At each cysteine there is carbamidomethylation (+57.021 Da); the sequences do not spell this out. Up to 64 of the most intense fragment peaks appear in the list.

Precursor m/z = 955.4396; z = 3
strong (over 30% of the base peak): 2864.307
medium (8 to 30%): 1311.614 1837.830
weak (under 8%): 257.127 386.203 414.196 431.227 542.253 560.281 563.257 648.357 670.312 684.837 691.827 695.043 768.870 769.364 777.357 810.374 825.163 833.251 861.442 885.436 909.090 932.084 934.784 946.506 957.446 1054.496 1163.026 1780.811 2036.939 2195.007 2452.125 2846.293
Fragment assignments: 885.436 y8, 1311.614 y12, 691.827 y13 2+, 768.870 y15 2+, 1780.811 y17, 1837.830 y18, 2036.939 y21, 1054.496 y22 2+, 2195.007 y23, 414.196 b5, 542.253 b6, 670.312 b7, 563.257 y10-H2O 2+, 810.374 b9-H2O, 386.203 a5, 2864.307 prec
Assignment: AAEAAQQSAGAAGPM[+15.9949]PGAPAEEEPSDGPRK (90%)
Mods: oxidation on M15
Elemental formula: C117H186N36O46S
Intensity explained: 80%
From protein: Chaperone protein DnaK (dnaK, B2UKV6)
Organism: Akkermansia muciniphila
Residues the ladder does not order: A1-A5, G10-A12, P14-M15, P16-G17, P19-E22, E23-K30

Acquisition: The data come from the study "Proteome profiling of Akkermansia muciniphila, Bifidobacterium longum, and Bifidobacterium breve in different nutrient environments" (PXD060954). organism=Akkermansia muciniphila ATCC BAA-835. Sample conditions: strain: ATCC BAA-835; treatment: monoculture; medium: BHI base medium; material: cell pellet; time: 24 h. Protein digestion was performed with trypsin. Data acquired on timsTOF Pro.